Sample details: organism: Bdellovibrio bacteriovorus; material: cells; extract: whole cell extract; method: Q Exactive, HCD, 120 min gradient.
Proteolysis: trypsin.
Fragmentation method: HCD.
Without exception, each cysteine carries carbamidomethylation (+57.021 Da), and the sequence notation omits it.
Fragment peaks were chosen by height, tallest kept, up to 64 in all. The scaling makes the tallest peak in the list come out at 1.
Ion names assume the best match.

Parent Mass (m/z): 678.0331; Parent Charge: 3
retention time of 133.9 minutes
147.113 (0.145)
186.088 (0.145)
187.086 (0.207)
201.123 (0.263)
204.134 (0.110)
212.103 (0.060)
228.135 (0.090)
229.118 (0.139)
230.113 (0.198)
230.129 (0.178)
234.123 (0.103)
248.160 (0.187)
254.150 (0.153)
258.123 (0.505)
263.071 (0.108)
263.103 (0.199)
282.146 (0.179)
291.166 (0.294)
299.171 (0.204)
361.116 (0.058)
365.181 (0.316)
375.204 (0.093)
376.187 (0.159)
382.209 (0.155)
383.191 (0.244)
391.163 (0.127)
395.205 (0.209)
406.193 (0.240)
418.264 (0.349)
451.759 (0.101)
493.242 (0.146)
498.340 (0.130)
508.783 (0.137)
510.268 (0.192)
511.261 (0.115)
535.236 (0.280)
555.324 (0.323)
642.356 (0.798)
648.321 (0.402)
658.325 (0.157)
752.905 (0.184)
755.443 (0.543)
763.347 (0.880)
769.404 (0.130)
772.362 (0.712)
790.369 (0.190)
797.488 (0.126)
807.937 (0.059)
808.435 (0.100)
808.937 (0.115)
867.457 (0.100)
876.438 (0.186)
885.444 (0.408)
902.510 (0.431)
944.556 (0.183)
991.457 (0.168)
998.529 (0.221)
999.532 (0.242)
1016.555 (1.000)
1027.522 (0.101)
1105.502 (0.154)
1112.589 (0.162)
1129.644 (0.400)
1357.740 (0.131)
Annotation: 147.113 y1, 248.160 y2, 418.264 y4, 555.324 y5, 642.356 y6, 755.443 y7, 902.510 y8, 451.759 y8++, 508.783 y9++, 1129.644 y10, 1357.740 y12, 752.905 y13++, 867.457 y15++, 186.088 b2, 299.171 b3, 790.369 b7, 1016.555 b9, 201.123 y4-NH3++, 807.937 y14-H2O++, 808.435 y14-NH3++, 282.146 b3-NH3, 382.209 b4-H2O, 383.191 b4-NH3, 510.268 b5-H2O, 511.261 b5-NH3, 658.325 b6-NH3, 772.362 b7-H2O, 885.444 b8-H2O, 998.529 b9-H2O, 999.532 b9-NH3, 1112.589 b10-H2O, 212.103 int(TQ-H2O), 228.135 int(IN), 229.118 int(DI), 230.113 int(TQ), 263.103 int(FD), 375.204 int(INF), 376.187 int(FDI), 391.163 int(QFD), 395.205 int(ISHG), 808.937 y14-NH3++ iso1
Peptide call: QGLTQFDIINFISHGITK
Match probability: 0.99
Mods: none | Molecular formula: C93H146N24O27 | Precursor error: -0.7 ppm | Explained intensity: 66% | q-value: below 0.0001 | Species: Bdellovibrio bacteriovorus